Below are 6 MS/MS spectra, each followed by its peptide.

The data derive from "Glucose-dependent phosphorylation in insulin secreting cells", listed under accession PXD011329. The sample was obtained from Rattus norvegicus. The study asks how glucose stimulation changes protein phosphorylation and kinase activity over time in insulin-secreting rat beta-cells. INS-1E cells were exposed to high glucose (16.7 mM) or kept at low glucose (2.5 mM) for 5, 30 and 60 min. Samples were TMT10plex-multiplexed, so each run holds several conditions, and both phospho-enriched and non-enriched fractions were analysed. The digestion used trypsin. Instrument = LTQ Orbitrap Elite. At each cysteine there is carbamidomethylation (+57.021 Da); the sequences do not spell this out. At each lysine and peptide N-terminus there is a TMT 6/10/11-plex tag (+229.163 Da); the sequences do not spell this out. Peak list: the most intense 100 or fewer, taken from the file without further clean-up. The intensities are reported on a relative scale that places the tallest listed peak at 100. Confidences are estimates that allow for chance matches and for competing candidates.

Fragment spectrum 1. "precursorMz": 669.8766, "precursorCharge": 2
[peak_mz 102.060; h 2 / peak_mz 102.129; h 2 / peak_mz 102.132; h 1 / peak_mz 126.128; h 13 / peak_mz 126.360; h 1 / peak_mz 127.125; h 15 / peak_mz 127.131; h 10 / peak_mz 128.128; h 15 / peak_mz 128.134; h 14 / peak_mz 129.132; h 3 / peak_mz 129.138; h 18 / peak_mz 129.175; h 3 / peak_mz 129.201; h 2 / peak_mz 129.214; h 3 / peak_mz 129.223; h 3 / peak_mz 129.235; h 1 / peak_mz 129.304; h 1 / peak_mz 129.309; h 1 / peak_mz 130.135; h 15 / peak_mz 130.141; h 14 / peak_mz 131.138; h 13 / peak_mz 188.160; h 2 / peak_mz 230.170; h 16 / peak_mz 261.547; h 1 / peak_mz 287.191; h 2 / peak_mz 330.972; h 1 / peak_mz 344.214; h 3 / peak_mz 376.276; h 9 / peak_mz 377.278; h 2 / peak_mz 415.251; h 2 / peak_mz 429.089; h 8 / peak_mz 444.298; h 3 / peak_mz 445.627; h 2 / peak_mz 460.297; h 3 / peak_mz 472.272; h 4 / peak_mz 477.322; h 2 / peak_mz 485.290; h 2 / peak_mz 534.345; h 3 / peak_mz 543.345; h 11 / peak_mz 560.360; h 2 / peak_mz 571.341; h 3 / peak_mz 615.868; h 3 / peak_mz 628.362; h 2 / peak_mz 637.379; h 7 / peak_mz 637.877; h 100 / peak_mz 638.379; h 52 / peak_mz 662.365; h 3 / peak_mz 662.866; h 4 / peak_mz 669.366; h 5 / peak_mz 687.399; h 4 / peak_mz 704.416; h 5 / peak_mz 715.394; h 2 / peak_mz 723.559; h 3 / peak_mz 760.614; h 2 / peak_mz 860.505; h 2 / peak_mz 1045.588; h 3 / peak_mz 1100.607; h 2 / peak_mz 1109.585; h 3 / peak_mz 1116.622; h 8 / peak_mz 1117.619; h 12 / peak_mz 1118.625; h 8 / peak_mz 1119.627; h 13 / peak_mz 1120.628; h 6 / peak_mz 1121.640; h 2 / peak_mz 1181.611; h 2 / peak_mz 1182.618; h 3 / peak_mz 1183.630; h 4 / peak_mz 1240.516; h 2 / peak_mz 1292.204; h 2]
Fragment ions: 376.276 [y(1) +K]; 477.322 [y(2) +T]; 287.191 [b(1) +G]; 344.214 [b(2) +G]; 415.251 [b(3) +A]; 472.272 [b(4) +G]; 571.341 [b(5) +V]; 628.362 [b(6) +G]; 715.394 [b(7) +S]; 460.297 [y(2)-NH3]; 560.360 [y(3)-CH4SO]; 704.416 [y(5)-CH4SO]; 860.505 [y(7)-CH4SO]; 543.345 [a(5)]; 687.399 [a(7)]; 637.877 [prec-CH4SO++]; 230.170 [tag ion]; 126.128 [reporter]; 127.125 [reporter]; 127.131 [reporter]; 128.128 [reporter]; 128.134 [reporter]; 129.132 [reporter]; 129.138 [reporter]; 130.135 [reporter]; 130.141 [reporter]; 131.138 [reporter]; 377.278 [y(1) isotope]; 638.379 [prec-CH4SO++ isotope]
Best candidate: GGAGVGSM[Oxidation]TK
Probability: 0.90

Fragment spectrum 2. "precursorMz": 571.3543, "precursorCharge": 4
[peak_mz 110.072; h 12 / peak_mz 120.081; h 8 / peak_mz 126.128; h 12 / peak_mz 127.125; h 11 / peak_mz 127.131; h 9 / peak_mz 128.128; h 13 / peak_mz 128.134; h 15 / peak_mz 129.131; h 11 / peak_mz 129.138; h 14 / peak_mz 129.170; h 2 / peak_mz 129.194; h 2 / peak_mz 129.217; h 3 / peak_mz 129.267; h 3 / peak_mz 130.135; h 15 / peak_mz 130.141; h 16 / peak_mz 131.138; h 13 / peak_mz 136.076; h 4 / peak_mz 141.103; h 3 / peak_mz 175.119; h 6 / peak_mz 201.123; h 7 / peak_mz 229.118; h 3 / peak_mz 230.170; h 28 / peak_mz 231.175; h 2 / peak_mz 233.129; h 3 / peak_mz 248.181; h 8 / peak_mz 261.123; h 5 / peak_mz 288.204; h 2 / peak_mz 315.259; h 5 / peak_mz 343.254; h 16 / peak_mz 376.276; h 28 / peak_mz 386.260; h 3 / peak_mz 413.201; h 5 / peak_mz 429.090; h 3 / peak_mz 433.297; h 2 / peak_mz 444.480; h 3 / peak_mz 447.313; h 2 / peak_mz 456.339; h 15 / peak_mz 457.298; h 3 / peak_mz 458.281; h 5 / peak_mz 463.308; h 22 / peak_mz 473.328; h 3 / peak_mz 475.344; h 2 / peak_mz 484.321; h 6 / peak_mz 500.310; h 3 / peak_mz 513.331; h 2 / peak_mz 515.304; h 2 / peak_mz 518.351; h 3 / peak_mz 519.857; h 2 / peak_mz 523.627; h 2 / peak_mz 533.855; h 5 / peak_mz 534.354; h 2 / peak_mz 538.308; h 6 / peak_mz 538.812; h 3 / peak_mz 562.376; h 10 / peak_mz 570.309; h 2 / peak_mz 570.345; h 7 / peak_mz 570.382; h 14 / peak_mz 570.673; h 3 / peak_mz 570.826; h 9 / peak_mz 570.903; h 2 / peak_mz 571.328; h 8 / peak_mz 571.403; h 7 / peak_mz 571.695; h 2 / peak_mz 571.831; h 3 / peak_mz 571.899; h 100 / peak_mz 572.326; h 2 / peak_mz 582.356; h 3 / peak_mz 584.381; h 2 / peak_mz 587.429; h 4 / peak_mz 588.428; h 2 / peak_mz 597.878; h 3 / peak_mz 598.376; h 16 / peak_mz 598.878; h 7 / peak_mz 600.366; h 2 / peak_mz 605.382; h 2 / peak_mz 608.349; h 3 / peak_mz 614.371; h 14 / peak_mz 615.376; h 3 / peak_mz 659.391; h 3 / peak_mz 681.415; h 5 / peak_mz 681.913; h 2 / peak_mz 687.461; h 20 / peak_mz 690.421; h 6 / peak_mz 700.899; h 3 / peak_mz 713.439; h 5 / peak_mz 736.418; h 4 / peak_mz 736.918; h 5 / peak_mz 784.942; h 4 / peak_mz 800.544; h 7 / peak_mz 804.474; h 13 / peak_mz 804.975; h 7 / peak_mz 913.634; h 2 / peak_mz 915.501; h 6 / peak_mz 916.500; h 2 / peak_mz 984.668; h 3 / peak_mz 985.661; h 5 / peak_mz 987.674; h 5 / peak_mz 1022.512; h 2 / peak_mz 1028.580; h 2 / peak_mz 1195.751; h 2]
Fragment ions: 376.276 [y(1) +K]; 463.308 [y(2) +S]; 562.376 [y(3) +V]; 587.429 [b(1) +K]; 484.321 [b(5)++]; 533.855 [b(6)++ +V]; 1195.751 [b(7) +E]; 598.376 [b(7)++]; 690.421 [b(9)++ +PS]; 804.474 [b(11)++ +LD]; 681.415 [b(9)-H2O++]; 413.201 [internal SVEP]; 230.170 [tag ion]; 126.128 [reporter]; 127.125 [reporter]; 127.131 [reporter]; 128.128 [reporter]; 128.134 [reporter]; 129.131 [reporter]; 129.138 [reporter]; 130.135 [reporter]; 130.141 [reporter]; 131.138 [reporter]; 231.175 [tag ion isotope]; 534.354 [b(6)++ isotope]; 588.428 [b(1) isotope]; 598.878 [b(7)++ isotope]; 681.913 [b(9)-H2O++ isotope]; 804.975 [b(11)++ isotope]
Best candidate: KPPVSVEPSLDIVSK
Probability: 0.99

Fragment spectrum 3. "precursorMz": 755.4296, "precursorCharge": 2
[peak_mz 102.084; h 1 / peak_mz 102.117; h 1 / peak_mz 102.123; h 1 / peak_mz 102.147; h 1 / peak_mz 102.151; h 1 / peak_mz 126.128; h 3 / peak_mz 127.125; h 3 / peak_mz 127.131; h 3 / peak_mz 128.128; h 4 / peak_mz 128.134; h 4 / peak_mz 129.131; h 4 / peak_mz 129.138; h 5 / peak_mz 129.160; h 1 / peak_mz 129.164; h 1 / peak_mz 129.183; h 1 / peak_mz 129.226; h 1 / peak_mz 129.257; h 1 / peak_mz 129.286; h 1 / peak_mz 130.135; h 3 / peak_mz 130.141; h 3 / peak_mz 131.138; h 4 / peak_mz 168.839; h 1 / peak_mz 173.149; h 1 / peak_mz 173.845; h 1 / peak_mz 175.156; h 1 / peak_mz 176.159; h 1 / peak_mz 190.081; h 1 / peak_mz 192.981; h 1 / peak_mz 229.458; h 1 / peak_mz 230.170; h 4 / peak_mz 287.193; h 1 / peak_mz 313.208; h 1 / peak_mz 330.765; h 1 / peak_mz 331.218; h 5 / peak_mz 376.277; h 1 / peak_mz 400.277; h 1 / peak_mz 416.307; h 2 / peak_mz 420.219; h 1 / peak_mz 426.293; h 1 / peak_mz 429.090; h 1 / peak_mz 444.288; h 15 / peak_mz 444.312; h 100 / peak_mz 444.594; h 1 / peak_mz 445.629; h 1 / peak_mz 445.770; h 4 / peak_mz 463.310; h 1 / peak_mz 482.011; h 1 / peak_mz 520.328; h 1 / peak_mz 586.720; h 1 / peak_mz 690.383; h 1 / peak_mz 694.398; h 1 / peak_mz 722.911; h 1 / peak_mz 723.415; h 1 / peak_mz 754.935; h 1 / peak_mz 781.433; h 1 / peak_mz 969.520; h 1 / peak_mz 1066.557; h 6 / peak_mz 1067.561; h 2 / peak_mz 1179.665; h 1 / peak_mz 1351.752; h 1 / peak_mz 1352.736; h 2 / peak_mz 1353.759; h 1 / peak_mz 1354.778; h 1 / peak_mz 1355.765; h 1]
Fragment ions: 376.277 [y(1) +K]; 463.310 [y(2) +S]; 520.328 [y(3) +G]; 694.398 [y(5) +SS]; 781.433 [y(6) +S]; 969.520 [y(8) +ST]; 1066.557 [y(9) +P]; 1179.665 [y(10) +L]; 331.218 [b(1) +T]; 426.293 [b(2)-H2O]; 416.307 [a(2)]; 230.170 [tag ion]; 126.128 [reporter]; 127.125 [reporter]; 127.131 [reporter]; 128.128 [reporter]; 128.134 [reporter]; 129.131 [reporter]; 129.138 [reporter]; 130.135 [reporter]; 130.141 [reporter]; 131.138 [reporter]; 1067.561 [y(9) isotope]
Best candidate: TLPSTSSSGSK
Probability: 0.90

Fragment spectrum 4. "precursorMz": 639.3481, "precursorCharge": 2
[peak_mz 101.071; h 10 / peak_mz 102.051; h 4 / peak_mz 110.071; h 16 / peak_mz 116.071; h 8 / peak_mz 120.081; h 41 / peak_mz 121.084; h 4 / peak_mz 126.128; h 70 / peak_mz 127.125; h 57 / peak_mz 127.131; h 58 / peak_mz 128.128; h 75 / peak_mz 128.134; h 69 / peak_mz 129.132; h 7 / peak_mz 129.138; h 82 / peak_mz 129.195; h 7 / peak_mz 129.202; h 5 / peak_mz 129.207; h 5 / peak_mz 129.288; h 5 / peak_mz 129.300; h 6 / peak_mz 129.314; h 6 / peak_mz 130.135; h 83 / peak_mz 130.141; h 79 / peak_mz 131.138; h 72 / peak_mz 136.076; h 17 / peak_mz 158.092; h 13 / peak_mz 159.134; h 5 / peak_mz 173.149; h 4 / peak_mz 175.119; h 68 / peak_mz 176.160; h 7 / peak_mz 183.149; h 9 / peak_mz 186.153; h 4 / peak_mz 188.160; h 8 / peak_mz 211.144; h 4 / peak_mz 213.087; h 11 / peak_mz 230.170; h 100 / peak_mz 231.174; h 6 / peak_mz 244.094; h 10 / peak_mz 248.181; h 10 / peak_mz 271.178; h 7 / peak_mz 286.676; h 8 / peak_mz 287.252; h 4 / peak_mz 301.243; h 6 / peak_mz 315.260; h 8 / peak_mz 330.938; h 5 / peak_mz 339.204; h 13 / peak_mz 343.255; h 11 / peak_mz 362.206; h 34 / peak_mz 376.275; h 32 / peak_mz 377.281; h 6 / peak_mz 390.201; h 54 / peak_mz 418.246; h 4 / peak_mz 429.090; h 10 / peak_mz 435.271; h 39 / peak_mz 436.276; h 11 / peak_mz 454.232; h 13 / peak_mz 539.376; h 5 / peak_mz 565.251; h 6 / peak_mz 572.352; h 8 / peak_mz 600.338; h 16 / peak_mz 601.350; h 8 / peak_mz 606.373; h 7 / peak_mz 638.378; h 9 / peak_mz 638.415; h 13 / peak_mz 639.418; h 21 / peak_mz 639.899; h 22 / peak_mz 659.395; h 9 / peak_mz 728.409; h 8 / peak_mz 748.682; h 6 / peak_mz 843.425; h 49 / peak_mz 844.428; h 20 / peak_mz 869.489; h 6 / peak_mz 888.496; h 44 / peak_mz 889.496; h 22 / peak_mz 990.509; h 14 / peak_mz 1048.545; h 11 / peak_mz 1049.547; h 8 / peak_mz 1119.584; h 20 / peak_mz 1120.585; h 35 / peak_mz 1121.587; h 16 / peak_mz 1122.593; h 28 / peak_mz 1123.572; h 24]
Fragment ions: 175.119 [y(1) +R]; 435.271 [y(3) +FL]; 888.496 [y(7)]; 390.201 [b(1) +C]; 600.338 [b(3) +PL]; 843.425 [b(5) +QD]; 158.092 [y(1)-NH3]; 271.178 [y(2)-NH3]; 418.246 [y(3)-NH3]; 362.206 [a(1)]; 183.149 [internal PL-CO]; 211.144 [internal PL]; 244.094 [internal QD]; 339.204 [internal PLQ]; 454.232 [internal PLQD]; 101.071 [immonium Q]; 120.081 [immonium F]; 230.170 [tag ion]; 126.128 [reporter]; 127.125 [reporter]; 127.131 [reporter]; 128.128 [reporter]; 128.134 [reporter]; 129.132 [reporter]; 129.138 [reporter]; 130.135 [reporter]; 130.141 [reporter]; 131.138 [reporter]; 121.084 [immonium F isotope]; 231.174 [tag ion isotope]; 436.276 [y(3) isotope]; 844.428 [b(5) isotope]; 889.496 [y(7) isotope]
Best candidate: CPLQDFLR
Probability: 0.99

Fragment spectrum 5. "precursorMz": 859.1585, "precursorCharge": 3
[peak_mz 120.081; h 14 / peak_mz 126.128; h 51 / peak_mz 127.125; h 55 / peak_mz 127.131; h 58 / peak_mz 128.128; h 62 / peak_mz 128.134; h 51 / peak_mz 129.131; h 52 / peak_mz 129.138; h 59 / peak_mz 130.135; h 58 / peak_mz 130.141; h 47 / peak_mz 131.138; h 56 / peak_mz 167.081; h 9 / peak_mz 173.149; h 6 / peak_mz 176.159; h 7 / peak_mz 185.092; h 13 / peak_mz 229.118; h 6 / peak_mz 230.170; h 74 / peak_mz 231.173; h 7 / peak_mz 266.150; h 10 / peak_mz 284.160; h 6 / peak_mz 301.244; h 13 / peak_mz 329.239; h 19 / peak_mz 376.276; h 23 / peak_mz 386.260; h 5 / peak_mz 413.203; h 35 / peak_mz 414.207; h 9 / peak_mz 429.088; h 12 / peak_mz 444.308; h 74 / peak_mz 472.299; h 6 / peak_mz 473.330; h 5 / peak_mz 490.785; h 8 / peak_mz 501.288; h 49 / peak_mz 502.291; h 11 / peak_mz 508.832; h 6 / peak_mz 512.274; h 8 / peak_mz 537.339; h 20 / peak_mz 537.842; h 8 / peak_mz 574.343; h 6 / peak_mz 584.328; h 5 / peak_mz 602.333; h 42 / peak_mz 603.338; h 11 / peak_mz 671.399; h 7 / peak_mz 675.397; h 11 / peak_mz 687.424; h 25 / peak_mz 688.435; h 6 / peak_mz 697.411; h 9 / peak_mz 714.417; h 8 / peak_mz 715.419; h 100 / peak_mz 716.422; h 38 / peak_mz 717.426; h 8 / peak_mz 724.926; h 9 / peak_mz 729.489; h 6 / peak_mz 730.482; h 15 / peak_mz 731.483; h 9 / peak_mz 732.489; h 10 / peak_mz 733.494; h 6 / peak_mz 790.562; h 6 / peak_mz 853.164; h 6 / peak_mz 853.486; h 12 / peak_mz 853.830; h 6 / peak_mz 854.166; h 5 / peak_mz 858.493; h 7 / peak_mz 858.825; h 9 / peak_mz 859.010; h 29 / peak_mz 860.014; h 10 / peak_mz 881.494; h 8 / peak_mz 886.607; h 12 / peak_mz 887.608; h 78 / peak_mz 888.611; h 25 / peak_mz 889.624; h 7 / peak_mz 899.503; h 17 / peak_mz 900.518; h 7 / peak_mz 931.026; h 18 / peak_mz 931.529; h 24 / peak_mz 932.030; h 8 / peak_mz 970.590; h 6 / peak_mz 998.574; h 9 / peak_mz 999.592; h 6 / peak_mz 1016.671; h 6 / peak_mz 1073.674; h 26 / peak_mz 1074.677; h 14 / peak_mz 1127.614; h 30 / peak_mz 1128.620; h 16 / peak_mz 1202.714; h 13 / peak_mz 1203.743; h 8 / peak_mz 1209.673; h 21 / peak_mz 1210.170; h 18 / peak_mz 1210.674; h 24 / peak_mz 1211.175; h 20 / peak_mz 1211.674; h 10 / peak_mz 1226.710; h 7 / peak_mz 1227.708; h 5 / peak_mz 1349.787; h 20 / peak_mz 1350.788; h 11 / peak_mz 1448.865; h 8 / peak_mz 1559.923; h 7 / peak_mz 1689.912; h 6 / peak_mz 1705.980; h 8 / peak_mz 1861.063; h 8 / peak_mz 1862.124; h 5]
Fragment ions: 376.276 [y(1) +K]; 790.562 [y(3) +GK]; 887.608 [y(4) +P]; 444.308 [y(4)++]; 508.832 [y(5)++ +E]; 1073.674 [y(6) +G]; 537.339 [y(6)++]; 1202.714 [y(7) +E]; 1349.787 [y(8) +F]; 675.397 [y(8)++]; 1448.865 [y(9) +V]; 724.926 [y(9)++]; 1861.063 [y(13)]; 931.026 [y(13)++]; 329.239 [b(1) +V]; 386.260 [b(2) +G]; 501.288 [b(3) +D]; 602.333 [b(4) +T]; 715.419 [b(5) +I]; 899.503 [b(7) +PS]; 998.574 [b(8) +V]; 1127.614 [b(9) +E]; 584.328 [b(4)-H2O]; 697.411 [b(5)-H2O]; 881.494 [b(7)-H2O]; 301.244 [a(1)]; 574.343 [a(4)]; 687.424 [a(5)]; 853.486 [prec-NH3+++]; 167.081 [internal PS-H2O]; 185.092 [internal PS]; 229.118 [internal VE]; 266.150 [internal PSV-H2O]; 284.160 [internal PSV]; 413.203 [internal PSVE]; 512.274 [internal PSVEV]; 120.081 [immonium F]; 230.170 [tag ion]; 126.128 [reporter]; 127.125 [reporter]; 127.131 [reporter]; 128.128 [reporter]; 128.134 [reporter]; 129.131 [reporter]; 129.138 [reporter]; 130.135 [reporter]; 130.141 [reporter]; 131.138 [reporter]; 231.173 [tag ion isotope]; 414.207 [internal PSVE isotope]; 502.291 [b(3) isotope]; 537.842 [y(6)++ isotope]; 603.338 [b(4) isotope]; 716.422 [b(5) isotope]; 717.426 [b(5) 2nd isotope]; 888.611 [y(4) isotope]; 931.529 [y(13)++ isotope]; 932.030 [y(13)++ 2nd isotope]; 1074.677 [y(6) isotope]; 1128.620 [b(9) isotope]; 1350.788 [y(8) isotope]
Best candidate: VGDTIPSVEVFEGEPGKK
Probability: 0.99

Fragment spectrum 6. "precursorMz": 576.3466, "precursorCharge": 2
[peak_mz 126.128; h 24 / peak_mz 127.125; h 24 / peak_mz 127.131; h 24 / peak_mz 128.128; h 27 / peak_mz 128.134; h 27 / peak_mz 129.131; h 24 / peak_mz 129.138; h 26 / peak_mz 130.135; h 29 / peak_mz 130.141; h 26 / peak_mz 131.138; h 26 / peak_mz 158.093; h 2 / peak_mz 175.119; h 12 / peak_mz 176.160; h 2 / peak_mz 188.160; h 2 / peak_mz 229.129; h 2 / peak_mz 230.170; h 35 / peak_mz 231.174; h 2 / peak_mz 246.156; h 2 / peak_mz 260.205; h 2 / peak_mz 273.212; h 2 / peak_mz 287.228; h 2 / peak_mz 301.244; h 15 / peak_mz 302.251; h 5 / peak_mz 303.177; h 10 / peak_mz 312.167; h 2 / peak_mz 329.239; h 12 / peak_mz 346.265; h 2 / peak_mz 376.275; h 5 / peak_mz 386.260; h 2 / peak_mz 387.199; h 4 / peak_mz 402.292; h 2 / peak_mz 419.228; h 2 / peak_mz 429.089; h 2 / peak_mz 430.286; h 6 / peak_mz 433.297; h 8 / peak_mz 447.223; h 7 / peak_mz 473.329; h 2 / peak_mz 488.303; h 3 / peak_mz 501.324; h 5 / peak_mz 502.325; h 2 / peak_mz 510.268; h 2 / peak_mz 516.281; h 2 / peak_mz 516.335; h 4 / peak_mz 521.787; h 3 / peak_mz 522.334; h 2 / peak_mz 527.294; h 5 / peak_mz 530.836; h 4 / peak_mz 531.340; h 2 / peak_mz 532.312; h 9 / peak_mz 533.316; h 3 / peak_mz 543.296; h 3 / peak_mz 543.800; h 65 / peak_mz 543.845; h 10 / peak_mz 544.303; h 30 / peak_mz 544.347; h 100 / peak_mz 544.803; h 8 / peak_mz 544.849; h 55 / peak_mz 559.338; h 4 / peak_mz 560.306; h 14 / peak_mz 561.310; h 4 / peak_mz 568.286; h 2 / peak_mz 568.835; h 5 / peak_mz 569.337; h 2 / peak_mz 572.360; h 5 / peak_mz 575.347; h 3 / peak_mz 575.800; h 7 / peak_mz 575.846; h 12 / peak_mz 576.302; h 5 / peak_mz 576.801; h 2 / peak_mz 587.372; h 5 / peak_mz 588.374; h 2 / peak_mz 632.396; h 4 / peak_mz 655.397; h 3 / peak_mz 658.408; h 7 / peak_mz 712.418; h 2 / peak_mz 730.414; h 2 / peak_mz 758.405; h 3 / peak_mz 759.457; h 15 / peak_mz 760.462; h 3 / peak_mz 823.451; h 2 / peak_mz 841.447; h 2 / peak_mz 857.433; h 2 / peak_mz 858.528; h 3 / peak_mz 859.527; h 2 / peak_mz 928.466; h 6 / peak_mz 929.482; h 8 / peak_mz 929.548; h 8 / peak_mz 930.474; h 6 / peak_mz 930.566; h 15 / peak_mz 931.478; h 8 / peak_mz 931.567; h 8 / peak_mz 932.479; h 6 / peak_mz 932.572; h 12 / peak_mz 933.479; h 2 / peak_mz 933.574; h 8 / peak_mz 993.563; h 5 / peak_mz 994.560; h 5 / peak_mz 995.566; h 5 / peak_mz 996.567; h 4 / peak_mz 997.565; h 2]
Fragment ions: 376.275 [y(1) +K]; 433.297 [y(2) +G]; 823.451 [y(6)]; 329.239 [b(1) +V]; 430.286 [b(2) +T]; 501.324 [b(3) +A]; 572.360 [b(4) +A]; 516.335 [y(3)-CH4SO]; 587.372 [y(4)-CH4SO]; 658.408 [y(5)-CH4SO]; 759.457 [y(6)-CH4SO]; 655.397 [b(5)-CH4SO]; 712.418 [b(6)-CH4SO]; 758.405 [b(6)-H2O]; 301.244 [a(1)]; 402.292 [a(2)]; 473.329 [a(3)]; 544.347 [prec-CH4SO++]; 230.170 [tag ion]; 126.128 [reporter]; 127.125 [reporter]; 127.131 [reporter]; 128.128 [reporter]; 128.134 [reporter]; 129.131 [reporter]; 129.138 [reporter]; 130.135 [reporter]; 130.141 [reporter]; 131.138 [reporter]; 231.174 [tag ion isotope]; 502.325 [b(3) isotope]; 544.849 [prec-CH4SO++ isotope]; 588.374 [y(4)-CH4SO isotope]; 760.462 [y(6)-CH4SO isotope]
Best candidate: VTAAM[Oxidation]GK
Probability: 0.90